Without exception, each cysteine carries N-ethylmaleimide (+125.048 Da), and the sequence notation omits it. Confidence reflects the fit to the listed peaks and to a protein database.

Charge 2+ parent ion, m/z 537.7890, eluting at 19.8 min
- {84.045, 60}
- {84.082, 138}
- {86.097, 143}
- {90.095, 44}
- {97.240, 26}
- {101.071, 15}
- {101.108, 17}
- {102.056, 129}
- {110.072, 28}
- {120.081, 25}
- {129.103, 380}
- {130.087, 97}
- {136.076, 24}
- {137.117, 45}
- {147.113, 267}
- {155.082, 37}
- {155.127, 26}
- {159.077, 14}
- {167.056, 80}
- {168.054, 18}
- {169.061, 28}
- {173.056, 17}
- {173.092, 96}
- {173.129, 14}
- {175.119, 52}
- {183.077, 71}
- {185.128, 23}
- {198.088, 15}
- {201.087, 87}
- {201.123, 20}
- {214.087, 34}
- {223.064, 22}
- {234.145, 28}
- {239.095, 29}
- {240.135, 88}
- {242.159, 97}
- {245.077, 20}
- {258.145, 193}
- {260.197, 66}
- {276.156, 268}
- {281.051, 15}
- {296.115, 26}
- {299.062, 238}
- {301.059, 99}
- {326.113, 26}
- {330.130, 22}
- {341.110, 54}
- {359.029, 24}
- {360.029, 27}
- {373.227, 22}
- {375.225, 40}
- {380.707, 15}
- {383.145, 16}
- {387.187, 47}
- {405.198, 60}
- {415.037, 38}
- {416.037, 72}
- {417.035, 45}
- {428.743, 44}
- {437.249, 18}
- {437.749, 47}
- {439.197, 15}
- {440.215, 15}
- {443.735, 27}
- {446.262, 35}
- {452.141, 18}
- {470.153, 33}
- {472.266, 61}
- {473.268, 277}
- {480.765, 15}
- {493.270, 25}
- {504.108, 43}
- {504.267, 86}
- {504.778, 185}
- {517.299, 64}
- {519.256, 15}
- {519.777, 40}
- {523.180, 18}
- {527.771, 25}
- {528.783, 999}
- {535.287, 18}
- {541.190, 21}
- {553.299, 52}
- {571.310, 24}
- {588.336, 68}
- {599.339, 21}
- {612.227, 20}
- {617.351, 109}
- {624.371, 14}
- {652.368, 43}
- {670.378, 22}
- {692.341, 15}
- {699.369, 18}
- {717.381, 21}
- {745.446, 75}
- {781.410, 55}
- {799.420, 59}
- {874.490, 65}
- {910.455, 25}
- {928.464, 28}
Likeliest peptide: EAEKLVEQ[Deamidated]K (near certain)
Modified residues: deamidation on Q8
Precursor error: +2.8 ppm
Cleavages seen: 8 of 8
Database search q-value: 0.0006
Protein: T-complex protein 1 subunit beta (CCT2, Q9W392)
Position in protein: 112-120
Protein's organism: Drosophila melanogaster
Neutral mass: 1073.563 Da
Residues whose order the peaks leave open: none
What each peak is:
528.783 prec-H2O++
129.103 y1-H2O
473.268 y8++
276.156 y2
147.113 y1
258.145 y2-H2O
86.097 Imm-L/I
84.082 Imm-K-NH3
102.056 a1
617.351 y5
130.087 y1-NH3
173.092 a2
201.087 b2
504.267 y4
745.446 y6
183.077 b2-H2O
874.490 y7
84.045 Imm-E-H2O
405.198 y3
799.420 b7
781.410 b7-H2O
553.299 b5-H2O
437.749 y7++
387.187 y3-H2O
428.743 y7-H2O++
652.368 b6-H2O
928.464 b8
910.455 b8-H2O
571.310 b5
670.378 b6
330.130 b3
373.227 y6++
599.339 y5-H2O
101.108 Imm-K
440.215 b4-H2O

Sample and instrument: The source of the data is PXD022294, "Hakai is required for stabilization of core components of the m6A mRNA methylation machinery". The biological source of the sample is Drosophila melanogaster. Proteins were cut into peptides with trypsin. Mass spectrometer Q Exactive Plus, fragmentation HCD.